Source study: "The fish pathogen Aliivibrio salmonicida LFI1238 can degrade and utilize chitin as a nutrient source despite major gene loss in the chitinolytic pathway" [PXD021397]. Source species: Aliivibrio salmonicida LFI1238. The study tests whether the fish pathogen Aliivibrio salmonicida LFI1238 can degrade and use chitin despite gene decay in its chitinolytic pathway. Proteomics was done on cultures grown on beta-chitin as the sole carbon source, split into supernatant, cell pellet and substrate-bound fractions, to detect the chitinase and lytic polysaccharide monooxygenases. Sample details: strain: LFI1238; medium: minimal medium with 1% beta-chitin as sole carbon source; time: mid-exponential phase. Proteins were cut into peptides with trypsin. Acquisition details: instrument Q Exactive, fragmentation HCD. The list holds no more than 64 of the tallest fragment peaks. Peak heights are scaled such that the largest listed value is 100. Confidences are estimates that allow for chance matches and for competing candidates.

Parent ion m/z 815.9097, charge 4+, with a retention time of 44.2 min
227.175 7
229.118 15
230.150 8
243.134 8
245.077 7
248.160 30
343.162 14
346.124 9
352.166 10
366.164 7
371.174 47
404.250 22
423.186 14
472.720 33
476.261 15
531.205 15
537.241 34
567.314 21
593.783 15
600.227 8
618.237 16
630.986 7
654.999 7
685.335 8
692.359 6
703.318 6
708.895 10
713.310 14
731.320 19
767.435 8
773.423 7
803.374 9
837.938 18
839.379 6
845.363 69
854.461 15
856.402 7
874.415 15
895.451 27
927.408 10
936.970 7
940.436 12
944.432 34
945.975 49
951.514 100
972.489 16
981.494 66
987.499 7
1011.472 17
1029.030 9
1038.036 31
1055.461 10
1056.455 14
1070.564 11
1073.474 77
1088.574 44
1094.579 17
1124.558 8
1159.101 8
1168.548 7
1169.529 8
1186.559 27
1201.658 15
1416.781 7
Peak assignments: LL internal = 227.175, VE internal = 229.118, y2-H2O = 230.150, EL internal = 243.134, DE internal = 245.077, y2 = 248.160, NVE internal = 343.162, TDE internal = 346.124, b3 = 371.174, y4 = 404.250, y9²⁺ = 476.261, b4 = 531.205, y5 = 567.314, b5-H2O = 600.227, b5 = 618.237, y17³⁺ = 630.986, PLC(+57.02)SIN internal = 685.335, y19³⁺ = 692.359, y13²⁺ = 708.895, b6-H2O = 713.310, b6 = 731.320, y7 = 767.435, y14²⁺ = 773.423, y15²⁺ = 837.938, b7 = 845.363, y8 = 854.461, y16²⁺ = 895.451, b8-NH3 = 927.408, y17-H2O²⁺ = 936.970, b8 = 944.432, y17²⁺ = 945.975, y9 = 951.514, y18-H2O²⁺ = 972.489, y18²⁺ = 981.494, y19-H2O²⁺ = 1029.030, y19²⁺ = 1038.036, b9-H2O = 1055.461, b9-NH3 = 1056.455, y10-H2O = 1070.564, b9 = 1073.474, y10 = 1088.574, y20²⁺ = 1094.579, y21²⁺ = 1159.101, b10-H2O = 1168.548, b10-NH3 = 1169.529, b10 = 1186.559, y11 = 1201.658, y13 = 1416.781
Proposed peptide: C(+57.02)PLC(+57.02)SINVELLATDEESKIHPSSIYGVTK
Est. probability: 90%
Other candidates: PC(+57.02)LC(+57.02)SINVELLATDEESKIHPSSIYGVTK, 5%
Two adjacent residues could be the other way round.
Modifications: carbamidomethylation on C1 and carbamidomethylation on C4
Chemical formula: C141H230N36O48S2
Monoisotopic mass: 3259.6105 Da
Intensity explained: 83%
Backbone bonds with an ion: 22 of 28
From protein: NAD dependent epimerase/dehydratase (VSAL_I3029, B6EHD6)
Protein positions: 165-193
Organism: Aliivibrio salmonicida